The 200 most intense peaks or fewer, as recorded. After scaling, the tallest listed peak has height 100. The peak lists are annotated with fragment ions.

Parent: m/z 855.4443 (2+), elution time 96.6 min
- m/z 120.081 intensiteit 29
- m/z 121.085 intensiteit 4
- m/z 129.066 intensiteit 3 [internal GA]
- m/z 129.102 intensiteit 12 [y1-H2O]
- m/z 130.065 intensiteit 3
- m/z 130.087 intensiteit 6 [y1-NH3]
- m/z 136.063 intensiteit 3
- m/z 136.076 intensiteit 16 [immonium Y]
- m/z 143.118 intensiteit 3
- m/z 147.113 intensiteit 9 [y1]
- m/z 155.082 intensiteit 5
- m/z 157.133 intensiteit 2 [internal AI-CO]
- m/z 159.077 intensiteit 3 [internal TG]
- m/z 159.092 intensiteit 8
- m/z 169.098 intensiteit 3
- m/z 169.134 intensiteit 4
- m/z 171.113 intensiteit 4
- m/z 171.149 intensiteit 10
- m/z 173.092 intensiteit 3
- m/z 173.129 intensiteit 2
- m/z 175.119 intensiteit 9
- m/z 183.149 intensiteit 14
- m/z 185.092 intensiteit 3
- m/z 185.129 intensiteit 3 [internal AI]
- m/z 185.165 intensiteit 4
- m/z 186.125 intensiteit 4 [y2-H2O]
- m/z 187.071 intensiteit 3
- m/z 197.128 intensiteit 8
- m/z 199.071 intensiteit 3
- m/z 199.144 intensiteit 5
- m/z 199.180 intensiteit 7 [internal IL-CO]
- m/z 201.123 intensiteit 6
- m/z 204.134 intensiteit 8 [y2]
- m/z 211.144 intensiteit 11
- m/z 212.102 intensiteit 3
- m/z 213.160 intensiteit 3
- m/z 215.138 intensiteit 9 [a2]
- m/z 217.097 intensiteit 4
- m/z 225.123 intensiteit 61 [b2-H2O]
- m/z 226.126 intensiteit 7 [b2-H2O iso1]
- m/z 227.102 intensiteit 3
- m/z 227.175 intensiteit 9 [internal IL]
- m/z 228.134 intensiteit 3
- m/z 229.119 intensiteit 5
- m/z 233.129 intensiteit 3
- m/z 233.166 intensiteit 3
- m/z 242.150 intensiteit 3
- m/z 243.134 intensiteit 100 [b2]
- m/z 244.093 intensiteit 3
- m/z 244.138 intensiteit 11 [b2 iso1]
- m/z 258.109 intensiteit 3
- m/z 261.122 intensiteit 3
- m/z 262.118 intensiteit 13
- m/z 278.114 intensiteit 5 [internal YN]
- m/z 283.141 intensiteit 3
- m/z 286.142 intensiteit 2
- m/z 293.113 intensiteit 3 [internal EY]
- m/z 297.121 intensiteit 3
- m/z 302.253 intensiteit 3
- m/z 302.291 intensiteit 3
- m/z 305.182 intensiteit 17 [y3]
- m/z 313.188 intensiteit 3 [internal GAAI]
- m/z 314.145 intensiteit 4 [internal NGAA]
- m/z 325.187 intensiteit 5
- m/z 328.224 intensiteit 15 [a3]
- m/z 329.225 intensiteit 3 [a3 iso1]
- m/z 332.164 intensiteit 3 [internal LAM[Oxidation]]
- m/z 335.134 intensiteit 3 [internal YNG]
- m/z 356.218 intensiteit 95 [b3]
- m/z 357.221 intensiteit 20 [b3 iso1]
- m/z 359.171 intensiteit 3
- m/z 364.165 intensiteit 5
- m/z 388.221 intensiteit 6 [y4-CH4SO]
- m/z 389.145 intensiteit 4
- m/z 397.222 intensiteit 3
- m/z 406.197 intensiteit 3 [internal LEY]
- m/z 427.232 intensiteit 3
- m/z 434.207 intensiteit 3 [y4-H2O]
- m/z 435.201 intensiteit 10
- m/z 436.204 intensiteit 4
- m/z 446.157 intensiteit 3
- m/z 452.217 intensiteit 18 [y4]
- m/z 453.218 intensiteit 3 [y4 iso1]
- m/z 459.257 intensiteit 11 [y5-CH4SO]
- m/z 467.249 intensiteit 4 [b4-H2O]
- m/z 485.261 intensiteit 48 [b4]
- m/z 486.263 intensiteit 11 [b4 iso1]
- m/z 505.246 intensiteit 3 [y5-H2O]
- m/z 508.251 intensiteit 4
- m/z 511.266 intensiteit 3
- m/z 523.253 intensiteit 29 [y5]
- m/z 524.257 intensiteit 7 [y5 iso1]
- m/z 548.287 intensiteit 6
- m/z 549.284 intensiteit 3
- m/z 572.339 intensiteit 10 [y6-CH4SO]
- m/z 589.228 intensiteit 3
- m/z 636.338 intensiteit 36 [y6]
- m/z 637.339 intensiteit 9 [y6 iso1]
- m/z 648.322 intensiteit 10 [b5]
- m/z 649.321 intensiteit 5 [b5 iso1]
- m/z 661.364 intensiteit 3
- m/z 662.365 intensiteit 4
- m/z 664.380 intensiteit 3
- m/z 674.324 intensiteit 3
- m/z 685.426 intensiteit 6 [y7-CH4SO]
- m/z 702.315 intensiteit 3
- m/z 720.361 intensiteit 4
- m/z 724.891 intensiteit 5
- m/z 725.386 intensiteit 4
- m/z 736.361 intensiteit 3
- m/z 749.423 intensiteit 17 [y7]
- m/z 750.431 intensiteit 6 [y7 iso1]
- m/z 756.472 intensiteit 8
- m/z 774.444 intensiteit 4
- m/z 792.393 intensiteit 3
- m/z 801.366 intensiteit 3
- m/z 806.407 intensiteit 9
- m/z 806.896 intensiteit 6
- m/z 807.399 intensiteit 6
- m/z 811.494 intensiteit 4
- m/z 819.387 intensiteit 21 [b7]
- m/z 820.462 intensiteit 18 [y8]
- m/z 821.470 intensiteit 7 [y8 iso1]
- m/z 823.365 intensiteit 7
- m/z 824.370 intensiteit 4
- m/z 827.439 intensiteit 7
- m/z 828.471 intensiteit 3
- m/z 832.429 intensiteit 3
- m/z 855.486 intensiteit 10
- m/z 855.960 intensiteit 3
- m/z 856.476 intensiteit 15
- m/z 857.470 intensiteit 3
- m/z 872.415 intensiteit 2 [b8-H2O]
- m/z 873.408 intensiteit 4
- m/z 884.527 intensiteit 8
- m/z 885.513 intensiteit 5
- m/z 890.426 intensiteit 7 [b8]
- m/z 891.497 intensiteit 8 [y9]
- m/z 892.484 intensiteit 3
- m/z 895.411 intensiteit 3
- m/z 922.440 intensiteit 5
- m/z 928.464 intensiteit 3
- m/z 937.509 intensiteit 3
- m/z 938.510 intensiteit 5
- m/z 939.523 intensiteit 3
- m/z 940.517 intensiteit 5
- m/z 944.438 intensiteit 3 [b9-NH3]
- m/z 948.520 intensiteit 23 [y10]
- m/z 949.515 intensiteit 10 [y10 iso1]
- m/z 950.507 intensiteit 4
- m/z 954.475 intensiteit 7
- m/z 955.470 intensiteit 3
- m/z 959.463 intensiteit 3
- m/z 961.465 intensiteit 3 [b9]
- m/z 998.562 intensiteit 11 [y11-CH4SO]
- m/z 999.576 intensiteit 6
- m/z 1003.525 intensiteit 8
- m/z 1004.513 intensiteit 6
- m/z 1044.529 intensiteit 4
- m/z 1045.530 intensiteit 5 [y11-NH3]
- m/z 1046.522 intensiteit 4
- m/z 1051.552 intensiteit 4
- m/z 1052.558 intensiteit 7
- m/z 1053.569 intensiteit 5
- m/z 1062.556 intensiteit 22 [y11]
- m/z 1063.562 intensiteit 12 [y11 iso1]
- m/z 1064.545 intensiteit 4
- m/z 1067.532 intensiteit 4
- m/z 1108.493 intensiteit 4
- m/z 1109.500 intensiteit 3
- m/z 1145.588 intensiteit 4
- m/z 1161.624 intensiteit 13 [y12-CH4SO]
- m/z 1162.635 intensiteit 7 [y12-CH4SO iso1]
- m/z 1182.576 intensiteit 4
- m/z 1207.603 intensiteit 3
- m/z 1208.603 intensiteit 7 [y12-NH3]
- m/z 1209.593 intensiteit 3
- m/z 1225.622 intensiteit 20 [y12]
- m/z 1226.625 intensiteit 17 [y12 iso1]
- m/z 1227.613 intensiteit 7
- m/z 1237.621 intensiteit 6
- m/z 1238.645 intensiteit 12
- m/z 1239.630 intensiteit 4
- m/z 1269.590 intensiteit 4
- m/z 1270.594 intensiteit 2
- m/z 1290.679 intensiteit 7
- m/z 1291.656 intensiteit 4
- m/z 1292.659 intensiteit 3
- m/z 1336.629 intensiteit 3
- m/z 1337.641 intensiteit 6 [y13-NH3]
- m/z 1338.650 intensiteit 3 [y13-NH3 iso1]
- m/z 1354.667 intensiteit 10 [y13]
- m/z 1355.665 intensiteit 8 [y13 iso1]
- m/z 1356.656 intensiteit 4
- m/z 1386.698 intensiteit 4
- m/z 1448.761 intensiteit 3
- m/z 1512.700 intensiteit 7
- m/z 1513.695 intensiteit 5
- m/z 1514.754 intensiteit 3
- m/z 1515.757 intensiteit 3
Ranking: {"[Acetyl]-SILEYNGAAILAM[Oxidation]TGK": "near certain"}
Modified residues: acetylation on the N-terminus and oxidation on M13
Chemical formula: C75H124N18O25S
Precursor mass error: +2.0 ppm
Intensity explained: 60%
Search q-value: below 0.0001
Protein's organism: Ectocarpus siliculosus
Observed mass: 1708.874 Da

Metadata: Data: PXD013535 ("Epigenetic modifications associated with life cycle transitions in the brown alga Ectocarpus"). Sample origin: Ectocarpus siliculosus. Enzyme: trypsin. Acquisition details: instrument Q Exactive HF-X, fragmentation HCD.